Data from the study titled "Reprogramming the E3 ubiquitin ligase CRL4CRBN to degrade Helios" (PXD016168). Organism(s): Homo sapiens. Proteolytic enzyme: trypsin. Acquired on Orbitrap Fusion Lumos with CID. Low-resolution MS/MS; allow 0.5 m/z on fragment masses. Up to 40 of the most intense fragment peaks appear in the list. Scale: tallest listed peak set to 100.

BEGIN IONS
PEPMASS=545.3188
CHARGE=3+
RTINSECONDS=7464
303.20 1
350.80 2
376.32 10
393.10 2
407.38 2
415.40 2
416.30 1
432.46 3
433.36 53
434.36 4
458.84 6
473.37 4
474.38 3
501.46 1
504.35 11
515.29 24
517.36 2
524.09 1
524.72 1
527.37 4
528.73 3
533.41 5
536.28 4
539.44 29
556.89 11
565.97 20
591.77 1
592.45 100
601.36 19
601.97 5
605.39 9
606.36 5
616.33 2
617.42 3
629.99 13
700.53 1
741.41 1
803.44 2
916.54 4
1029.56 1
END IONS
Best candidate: (tmt)-DSEIELLTAGK(tmt) 99%
Elemental formula: C66[13C]8H126N14[15N]2O24
Theoretical neutral mass: 1632.9340 Da
Share of listed intensity explained: 86%
Bond coverage: 6 of 10
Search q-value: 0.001
Fragment matches: [(350.80, "y5-H2O²⁺"), (376.32, "y1"), (407.38, "y6-H2O²⁺"), (433.36, "y2"), (434.36, "y2 13C"), (458.84, "b6²⁺"), (504.35, "y3"), (515.29, "b7²⁺"), (533.41, "a3"), (539.44, "prec-H2O³⁺"), (556.89, "b8-H2O²⁺"), (565.97, "b8²⁺"), (592.45, "b9-H2O²⁺"), (601.36, "b9²⁺"), (605.39, "y4"), (629.99, "b10²⁺"), (803.44, "b5"), (916.54, "b6"), (1029.56, "b7")]